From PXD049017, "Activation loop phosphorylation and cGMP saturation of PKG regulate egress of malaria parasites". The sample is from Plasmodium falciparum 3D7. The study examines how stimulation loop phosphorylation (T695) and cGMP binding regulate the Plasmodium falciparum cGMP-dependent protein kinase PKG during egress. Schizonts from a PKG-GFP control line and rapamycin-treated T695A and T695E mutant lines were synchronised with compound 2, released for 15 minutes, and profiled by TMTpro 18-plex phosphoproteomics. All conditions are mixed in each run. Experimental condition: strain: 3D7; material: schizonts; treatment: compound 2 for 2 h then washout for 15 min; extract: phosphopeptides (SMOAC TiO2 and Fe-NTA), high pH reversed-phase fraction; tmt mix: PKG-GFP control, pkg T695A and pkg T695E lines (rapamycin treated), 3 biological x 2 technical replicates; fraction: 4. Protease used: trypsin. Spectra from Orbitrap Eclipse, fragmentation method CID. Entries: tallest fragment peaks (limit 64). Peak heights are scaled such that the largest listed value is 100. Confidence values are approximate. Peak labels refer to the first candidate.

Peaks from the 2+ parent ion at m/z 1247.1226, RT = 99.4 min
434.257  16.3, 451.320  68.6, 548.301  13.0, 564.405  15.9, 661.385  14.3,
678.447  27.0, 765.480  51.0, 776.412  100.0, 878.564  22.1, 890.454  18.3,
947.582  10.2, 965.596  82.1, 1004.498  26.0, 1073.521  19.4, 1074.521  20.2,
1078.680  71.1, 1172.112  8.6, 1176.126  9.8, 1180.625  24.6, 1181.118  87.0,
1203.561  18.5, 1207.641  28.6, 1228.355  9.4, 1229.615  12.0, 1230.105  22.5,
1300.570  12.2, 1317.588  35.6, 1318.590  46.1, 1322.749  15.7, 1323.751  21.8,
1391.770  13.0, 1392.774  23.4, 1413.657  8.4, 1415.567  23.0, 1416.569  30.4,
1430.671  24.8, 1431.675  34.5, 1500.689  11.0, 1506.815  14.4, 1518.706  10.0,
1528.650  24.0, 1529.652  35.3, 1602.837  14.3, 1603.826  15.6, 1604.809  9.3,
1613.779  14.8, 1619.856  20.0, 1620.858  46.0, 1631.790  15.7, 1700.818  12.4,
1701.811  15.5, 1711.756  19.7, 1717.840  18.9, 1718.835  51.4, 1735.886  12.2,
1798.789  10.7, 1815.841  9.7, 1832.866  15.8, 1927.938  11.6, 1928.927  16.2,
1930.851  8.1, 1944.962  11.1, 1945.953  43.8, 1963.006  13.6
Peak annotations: b1 at 434.257; y1 at 451.320; b2 at 548.301; y2 at 564.405; b3 at 661.385; y3 at 678.447; y4 at 765.480; b4 at 776.412; y5 at 878.564; b5 at 890.454; y6-H2O at 947.582; y6 at 965.596; b6 at 1004.498; b7-H3PO4 at 1073.521; b7-H3PO4 isotope at 1074.521; y7 at 1078.680; b9-H3PO4 at 1317.588; b9-H3PO4 isotope at 1318.590; y9 at 1322.749; y9 isotope at 1323.751; y10-H3PO4 at 1391.770; b9 at 1415.567; b9 isotope at 1416.569; b10-H3PO4 at 1430.671; b10-H3PO4 isotope at 1431.675; b10 at 1528.650; b10 isotope at 1529.652; y12-H3PO4 at 1619.856; y12-NH3 at 1700.818; y12-NH3 isotope at 1701.811; y12 at 1717.840; y13-NH3 at 1815.841; y13 at 1832.866; y14-H2O at 1927.938; y14-NH3 at 1928.927; b15-H3PO4 at 1944.962; y14 at 1945.953
Candidates:
1) [+304.2071]-ENLDNNS[+79.9663]EDISLSNIK[+304.2071]: 99%
PTMs: a TMTpro tag on the N-terminus, phosphorylation on S7 and a TMTpro tag on K16
Molecular formula: C89[13C]14H172N23[15N]4O41P
Calculated monoisotopic mass: 2492.2293 Da
Cleavages seen: 14 of 15